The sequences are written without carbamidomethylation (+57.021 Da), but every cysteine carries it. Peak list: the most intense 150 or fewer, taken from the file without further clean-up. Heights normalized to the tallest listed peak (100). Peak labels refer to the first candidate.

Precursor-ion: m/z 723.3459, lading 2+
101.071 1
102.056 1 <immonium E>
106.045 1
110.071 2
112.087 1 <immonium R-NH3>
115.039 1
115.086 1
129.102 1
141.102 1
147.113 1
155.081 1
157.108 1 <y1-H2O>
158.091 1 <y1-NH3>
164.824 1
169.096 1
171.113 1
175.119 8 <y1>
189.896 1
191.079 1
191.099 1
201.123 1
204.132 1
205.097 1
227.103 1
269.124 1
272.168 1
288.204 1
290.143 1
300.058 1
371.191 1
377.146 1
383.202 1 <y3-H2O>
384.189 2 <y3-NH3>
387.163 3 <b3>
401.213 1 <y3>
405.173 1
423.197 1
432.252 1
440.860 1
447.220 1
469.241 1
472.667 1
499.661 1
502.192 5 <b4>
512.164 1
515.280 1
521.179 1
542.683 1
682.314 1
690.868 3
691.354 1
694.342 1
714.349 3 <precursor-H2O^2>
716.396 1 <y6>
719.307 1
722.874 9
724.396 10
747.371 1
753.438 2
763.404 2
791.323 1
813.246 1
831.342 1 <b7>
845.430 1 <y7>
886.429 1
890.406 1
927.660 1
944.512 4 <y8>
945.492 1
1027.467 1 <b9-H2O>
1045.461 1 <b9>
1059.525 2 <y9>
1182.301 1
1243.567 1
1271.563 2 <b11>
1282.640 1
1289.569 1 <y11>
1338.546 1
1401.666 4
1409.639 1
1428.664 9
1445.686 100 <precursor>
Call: RDDDVETITPER (90%)
Modifications: none
Molecular formula: C58H96N18O25
Monoisotopic mass: 1444.6794 Da
Mass error: -1.5 ppm
Matched intensity: 65%
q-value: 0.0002
Neutral mass: 1444.677 Da
Stretches of unproven order: I8-T9, P10-E11

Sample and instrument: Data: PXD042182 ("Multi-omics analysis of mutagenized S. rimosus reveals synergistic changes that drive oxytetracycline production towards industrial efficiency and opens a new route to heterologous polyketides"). Source organism: Streptomyces rimosus subsp. rimosus. Sample details: material: cells. Cleavage enzyme: trypsin. Instrument: Q Exactive HF. Charge deconvolution was applied to those fragments whose charge was readable.